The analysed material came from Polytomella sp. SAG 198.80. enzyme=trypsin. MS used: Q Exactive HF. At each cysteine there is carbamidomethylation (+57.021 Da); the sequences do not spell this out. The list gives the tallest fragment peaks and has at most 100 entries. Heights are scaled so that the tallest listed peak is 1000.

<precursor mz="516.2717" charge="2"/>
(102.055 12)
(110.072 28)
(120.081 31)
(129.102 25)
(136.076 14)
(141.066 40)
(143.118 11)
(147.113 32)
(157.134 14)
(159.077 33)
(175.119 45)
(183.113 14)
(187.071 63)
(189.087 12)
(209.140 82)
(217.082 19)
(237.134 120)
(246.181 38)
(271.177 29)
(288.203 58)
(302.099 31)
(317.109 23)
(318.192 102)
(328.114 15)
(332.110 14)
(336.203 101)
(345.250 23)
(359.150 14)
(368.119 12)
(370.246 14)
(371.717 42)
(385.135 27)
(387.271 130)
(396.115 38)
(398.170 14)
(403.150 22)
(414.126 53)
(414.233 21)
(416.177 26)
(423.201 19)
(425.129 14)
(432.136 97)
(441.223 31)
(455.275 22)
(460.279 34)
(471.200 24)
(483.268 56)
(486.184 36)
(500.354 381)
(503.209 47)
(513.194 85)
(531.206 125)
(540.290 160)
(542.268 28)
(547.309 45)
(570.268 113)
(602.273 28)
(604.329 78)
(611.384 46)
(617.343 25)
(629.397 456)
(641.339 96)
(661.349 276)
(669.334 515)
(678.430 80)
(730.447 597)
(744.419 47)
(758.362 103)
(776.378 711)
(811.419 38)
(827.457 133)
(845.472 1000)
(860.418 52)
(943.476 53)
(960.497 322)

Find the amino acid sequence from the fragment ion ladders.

In neutral form, the 2+ precursor at m/z 516.2717 has a mass of 1030.529 Da.

Series: y; read from: C-terminus; start: water plus a proton (19.018):
y1 175.119: +156.101 = R
y2 288.203: +113.084 = L/I
y3 387.271: +99.068 = V
y4 500.354: +113.083 = L/I
y5 629.397: +129.043 = E
y6 730.447: +101.050 = T
y7 845.472: +115.025 = D
y8 960.497: +115.025 = D
From the end of the y ladder to the whole peptide (MH+): 71.04 = A

b ladder, starting at 1.007 for a proton, read from the N-terminus:
b(n) 187.071: +186.064 = maybe W, or A + D, or E + G; order not shown
b(n) 302.099: +115.028 = D
b(n) 403.150: +101.051 = T

Answer: the peptide is ADDTELVIR, with calculated mass 1030.529 Da. Caveat: nothing in these steps tells L from I.

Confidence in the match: 99%
Matched peaks: 102.055 Imm-E, 159.077 a2, 175.119 y1, 187.071 b2, 189.087 DT-CO internal, 217.082 DT internal, 271.177 y2-NH3, 288.203 y2, 302.099 b3, 332.110 DDT internal, 370.246 y3-NH3, 385.135 b4-H2O, 387.271 y3, 403.150 b4, 414.233 y7-H2O(2+), 500.354 y4, 611.384 y5-H2O, 629.397 y5, 730.447 y6, 827.457 y7-H2O, 845.472 y7, 943.476 y8-NH3, 960.497 y8